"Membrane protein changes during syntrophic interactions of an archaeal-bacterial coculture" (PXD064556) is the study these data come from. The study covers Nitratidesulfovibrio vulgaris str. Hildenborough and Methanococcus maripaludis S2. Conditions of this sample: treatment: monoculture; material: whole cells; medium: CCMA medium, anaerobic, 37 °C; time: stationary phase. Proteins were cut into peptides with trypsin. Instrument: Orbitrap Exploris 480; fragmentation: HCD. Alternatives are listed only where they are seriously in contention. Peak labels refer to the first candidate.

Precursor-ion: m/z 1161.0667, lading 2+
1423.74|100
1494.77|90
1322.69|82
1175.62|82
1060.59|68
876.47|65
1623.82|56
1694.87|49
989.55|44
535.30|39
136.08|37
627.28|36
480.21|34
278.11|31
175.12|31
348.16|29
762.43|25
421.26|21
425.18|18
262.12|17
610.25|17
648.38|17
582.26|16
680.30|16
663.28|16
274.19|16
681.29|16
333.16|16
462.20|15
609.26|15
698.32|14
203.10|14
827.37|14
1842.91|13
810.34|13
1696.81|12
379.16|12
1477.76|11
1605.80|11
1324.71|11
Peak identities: 175.12 (y1 +R); 274.19 (y2 +V); 421.26 (y3 +F); 535.30 (y4 +N); 648.38 (y5 +L); 762.43 (y6 +N); 876.47 (y7 +N); 989.55 (y8 +L); 1060.59 (y9 +A); 1175.62 (y10 +D); 1322.69 (y11 +F); 1423.74 (y12 +T); 1494.77 (y13 +A); 1623.82 (y14 +E); 1694.87 (y15 +A); 203.10 (b2 +TT); 480.21 (b4 +YN); 627.28 (b5 +F); 698.32 (b6 +A); 827.37 (b7 +E); 1477.76 (y13-NH3); 1605.80 (y14-H2O); 348.16 (b3-H2O); 462.20 (b4-H2O); 609.26 (b5-H2O); 610.25 (b5-NH3); 680.30 (b6-H2O); 681.29 (b6-NH3); 810.34 (b7-NH3); 262.12 (internal-NF); 278.11 (internal-YN); 333.16 (internal-NFA); 379.16 (internal-TYN); 425.18 (internal-YNF); 136.08 (immonium Y)
Best hit: TTYNFAEATFDALNNLNFVR
How sure: 0.99
PTMs: none | Formula: C105H153N27O33 | Mass error: +2.8 ppm | Share of listed intensity explained: 94% | Backbone bonds with an ion: 17 of 19 | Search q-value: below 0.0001 | Protein match: Small ribosomal subunit protein uS5 (rps5, Q6LXD3) | Residues: 189-208 | Taxon: Methanococcus maripaludis | Measured neutral mass: 2320.119 Da | Order taken from the database: Y3-N4